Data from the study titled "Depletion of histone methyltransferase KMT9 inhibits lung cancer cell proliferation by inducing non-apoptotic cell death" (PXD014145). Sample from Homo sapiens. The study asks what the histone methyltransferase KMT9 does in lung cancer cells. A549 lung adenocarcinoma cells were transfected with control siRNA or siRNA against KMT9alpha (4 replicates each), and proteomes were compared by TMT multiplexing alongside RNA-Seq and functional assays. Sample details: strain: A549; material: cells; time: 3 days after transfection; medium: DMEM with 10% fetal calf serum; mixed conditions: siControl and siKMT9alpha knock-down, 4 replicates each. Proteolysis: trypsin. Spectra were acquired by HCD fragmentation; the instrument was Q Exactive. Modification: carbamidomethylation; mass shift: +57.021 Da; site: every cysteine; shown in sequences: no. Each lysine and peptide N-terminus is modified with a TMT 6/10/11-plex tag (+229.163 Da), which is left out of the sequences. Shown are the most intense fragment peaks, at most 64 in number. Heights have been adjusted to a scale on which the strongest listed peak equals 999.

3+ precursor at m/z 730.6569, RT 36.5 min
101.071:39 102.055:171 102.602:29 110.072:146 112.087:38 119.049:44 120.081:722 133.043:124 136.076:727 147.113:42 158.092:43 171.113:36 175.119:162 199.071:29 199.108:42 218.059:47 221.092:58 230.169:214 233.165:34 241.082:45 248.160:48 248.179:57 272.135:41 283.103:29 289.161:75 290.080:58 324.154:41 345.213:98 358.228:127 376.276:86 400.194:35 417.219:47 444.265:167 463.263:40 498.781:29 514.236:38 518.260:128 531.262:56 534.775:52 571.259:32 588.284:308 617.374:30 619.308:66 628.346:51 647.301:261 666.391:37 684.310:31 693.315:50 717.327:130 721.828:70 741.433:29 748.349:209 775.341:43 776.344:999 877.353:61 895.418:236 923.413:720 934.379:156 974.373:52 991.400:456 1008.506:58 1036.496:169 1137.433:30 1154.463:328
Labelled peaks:
* 175.119 = y1 +R
* 289.161 = y2 +N
* 417.219 = y3 +Q
* 531.262 = y4 +N
* 588.284 = y5 +G
* 717.327 = y6 +E
* 877.353 = y7 +C
* 934.379 = y8 +G
* 991.400 = y9 +G
* 1154.463 = y10 +Y
* 358.228 = b1 +Q
* 518.260 = b2 +C
* 647.301 = b3 +E
* 776.344 = b4 +E
* 923.413 = b5 +F
* 1036.496 = b6 +I
* 158.092 = y1-17
* 272.135 = y2-17
* 400.194 = y3-17
* 514.236 = y4-17
* 571.259 = y5-17
* 974.373 = y9-17
* 1137.433 = y10-17
* 619.308 = a3
* 748.349 = a4
* 895.418 = a5
* 1008.506 = a6
* 218.059 = GC internal
* 221.092 = YG internal
* 290.080 = CE internal
* 101.071 = immonium Q
* 102.055 = immonium E
* 112.087 = immonium R-17
* 120.081 = immonium F
* 133.043 = immonium C(cam)
* 136.076 = immonium Y
* 230.169 = cleaved tag
Suggested sequence: QCEEFIYGGCEGNQNR
Confidence in the match: 99%
PTMs: only the fixed ones | Molecular formula: C87[13C]4H137N26[15N]O32S2 | Calculated mass: 2188.9469 Da | Mass error: +0.9 ppm | Intensity explained: 83% | Bonds covered: 15 of 15 | Source protein: Tissue factor pathway inhibitor (TFPI, P10646) | Position in protein: 78-93 | Taxon: Homo sapiens | Precursor neutral mass: 2188.949 Da | Order taken from the database: none